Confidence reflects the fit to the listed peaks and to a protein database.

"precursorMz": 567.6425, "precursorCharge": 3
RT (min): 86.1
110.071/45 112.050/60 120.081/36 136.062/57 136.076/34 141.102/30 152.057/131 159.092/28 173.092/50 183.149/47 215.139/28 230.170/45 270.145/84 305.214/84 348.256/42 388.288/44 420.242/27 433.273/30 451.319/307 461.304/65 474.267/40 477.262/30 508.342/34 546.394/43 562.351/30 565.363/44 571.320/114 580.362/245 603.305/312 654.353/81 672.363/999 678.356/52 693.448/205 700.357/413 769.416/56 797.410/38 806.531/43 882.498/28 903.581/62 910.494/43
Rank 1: [TMTpro]-DGGS[Phospho]PPLLEK[TMTpro], 0.99
Modified residues: a TMTpro tag on the N-terminus, phosphorylation on S4 and a TMTpro tag on K10
Monoisotopic mass: 1699.9043 Da
Mass error: +0.8 ppm
Protein's organism: Rattus norvegicus
Observed mass: 1699.906 Da
Annotated peaks: 451.32: y1, 580.36: y2, 693.45: y3, 806.53: y4, 903.58: y5, 420.24: b1, 477.26: b2, 562.35: y2-H2O, 603.31: b4-H3PO4, 700.36: b5-H3PO4, 797.41: b6-H3PO4, 910.49: b7-H3PO4, 305.21: tag ion

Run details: Sample: Rattus norvegicus. Experimental condition: material: hippocampus; time: young adult (8 weeks old at start); extract: phosphopeptide enrichment; tmt mix: ethanol gavage and water gavage rats; fraction: 10. The proteins underwent trypsin digestion. Measured on Q Exactive HF.